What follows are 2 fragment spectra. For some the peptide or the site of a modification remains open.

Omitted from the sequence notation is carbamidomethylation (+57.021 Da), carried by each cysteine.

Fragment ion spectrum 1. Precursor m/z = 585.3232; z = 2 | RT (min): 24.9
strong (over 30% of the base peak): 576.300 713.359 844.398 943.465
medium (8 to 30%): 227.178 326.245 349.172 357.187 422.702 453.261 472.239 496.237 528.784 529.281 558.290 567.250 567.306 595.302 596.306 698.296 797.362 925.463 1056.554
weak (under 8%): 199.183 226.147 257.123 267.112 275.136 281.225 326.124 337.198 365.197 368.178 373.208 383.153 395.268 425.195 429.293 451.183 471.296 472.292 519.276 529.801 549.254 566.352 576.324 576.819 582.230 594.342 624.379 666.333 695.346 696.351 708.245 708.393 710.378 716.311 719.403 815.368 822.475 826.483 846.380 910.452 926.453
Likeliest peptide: IIVMHGGISDK (confidence 50%); alternatively LIVMHGGISDK (confidence 50%)
Mass alone cannot separate the I and L versions.
Observed mass: 1168.632 Da
Peak annotations (top candidate): y3 at 349.172, y5 at 519.276, y6 at 576.300, y7 at 713.359, y7++ at 357.187, y8 at 844.398, y8++ at 422.702, y9 at 943.465, y9++ at 472.239, y10 at 1056.554, y10++ at 528.784, b2 at 227.178, b3 at 326.245, b5 at 594.342, b7 at 708.393, y6-H2O at 558.290, y7-H2O at 695.346, y9-H2O at 925.463, y9-NH3 at 926.453, a2 at 199.183, a5 at 566.352, precursor-H2O++ at 576.324, int VMH at 368.178, int MHGG at 383.153, int VMHG at 425.195

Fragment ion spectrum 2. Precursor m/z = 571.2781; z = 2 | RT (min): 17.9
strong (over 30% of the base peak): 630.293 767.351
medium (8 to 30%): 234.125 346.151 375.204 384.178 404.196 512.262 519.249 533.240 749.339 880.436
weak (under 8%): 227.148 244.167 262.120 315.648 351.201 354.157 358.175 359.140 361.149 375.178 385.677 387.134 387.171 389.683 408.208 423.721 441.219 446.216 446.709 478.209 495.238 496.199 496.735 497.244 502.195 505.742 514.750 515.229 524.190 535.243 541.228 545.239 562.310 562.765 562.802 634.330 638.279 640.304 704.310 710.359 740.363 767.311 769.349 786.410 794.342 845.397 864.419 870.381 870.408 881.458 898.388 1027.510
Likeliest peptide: NFIHPECPK (confidence 65%); alternatively NFLHPECPK (confidence 30%)
Mass alone cannot separate the I and L versions.
Observed mass: 1140.542 Da
Peak annotations (top candidate): y2 at 244.167, y3 at 404.196, y4 at 533.240, y5 at 630.293, y5++ at 315.648, y6 at 767.351, y6++ at 384.178, y7 at 880.436, y8 at 1027.510, b2 at 262.120, b3 at 375.204, b4 at 512.262, b7 at 898.388, y3-NH3 at 387.171, y4-H2O at 515.229, y6-H2O at 749.339, y6-H2O++ at 375.178, y8-NH3++ at 505.742, b3-NH3 at 358.175, b4-NH3 at 495.238, a2 at 234.125, precursor-NH3++ at 562.765, int PEC at 387.134, int HPEC at 524.190

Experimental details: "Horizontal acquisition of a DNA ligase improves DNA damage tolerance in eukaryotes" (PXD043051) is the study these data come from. The sample was prepared from Adineta vaga. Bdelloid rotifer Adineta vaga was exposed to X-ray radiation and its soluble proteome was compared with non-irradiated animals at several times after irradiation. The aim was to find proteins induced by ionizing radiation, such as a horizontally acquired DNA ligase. The sample: material: whole animal soluble protein extract. Digest: trypsin. Mass spectrometer: timsTOF Pro.